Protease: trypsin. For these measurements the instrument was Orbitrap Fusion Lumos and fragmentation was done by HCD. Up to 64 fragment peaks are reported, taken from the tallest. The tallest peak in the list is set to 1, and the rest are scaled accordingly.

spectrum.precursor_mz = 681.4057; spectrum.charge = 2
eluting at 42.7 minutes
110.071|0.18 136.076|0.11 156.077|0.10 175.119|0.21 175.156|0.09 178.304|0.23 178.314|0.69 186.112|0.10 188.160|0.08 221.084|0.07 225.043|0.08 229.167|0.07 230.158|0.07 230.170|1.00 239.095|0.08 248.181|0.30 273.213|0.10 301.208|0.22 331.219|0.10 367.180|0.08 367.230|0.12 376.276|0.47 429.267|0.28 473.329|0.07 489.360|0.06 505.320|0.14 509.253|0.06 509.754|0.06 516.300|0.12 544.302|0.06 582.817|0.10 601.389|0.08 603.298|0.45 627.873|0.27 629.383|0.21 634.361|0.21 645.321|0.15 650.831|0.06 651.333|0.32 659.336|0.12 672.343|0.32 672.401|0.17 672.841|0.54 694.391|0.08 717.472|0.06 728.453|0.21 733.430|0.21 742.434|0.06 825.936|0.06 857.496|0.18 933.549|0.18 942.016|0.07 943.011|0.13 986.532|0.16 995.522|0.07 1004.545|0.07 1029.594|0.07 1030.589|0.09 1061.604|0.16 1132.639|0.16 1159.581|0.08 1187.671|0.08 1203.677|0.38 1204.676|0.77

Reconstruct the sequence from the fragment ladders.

In neutral form, the 2+ precursor at m/z 681.4057 has a mass of 1360.797 Da.

From the C-terminus, the y series, with water plus one proton (19.018) as its origin:
y1 376.276: +357.258 = K(+229.16)
y2 505.320: +129.044 = E
y3 634.361: +129.041 = E
y4 733.430: +99.069 = V
y6 933.549: +200.119 = a gap (could be L/I + S, or T + V, in either order)
y7 1061.604: +128.055 = Q
MH+ exceeds the last y ion by 300.20, corresponding to A with the terminal +229.16

Reading from the N-terminal end, the b series starts at a proton (1.007):
b1 301.208: +300.201 = A with the terminal +229.16
b2 429.267: +128.059 = Q
b3 516.300: +87.033 = S
b4 629.383: +113.083 = L/I
b5 728.453: +99.070 = V
b6 857.496: +129.043 = E
b7 986.532: +129.036 = E
Last b ion to MH+ minus water: 357.26 = K(+229.16)

The match is [+229.1629]-AQSLVEEK[+229.1629] (calculated mass 1360.797 Da). Telling L from I takes more than these masses.

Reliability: near certain
Assigned peaks:
376.276: y1
505.320: y2
634.361: y3
733.430: y4
933.549: y6
1061.604: y7
301.208: b1
429.267: b2
516.300: b3
629.383: b4
728.453: b5
857.496: b6
986.532: b7
273.213: a1
601.389: a4
672.401: parent-H2O(2+)
230.170: intact tag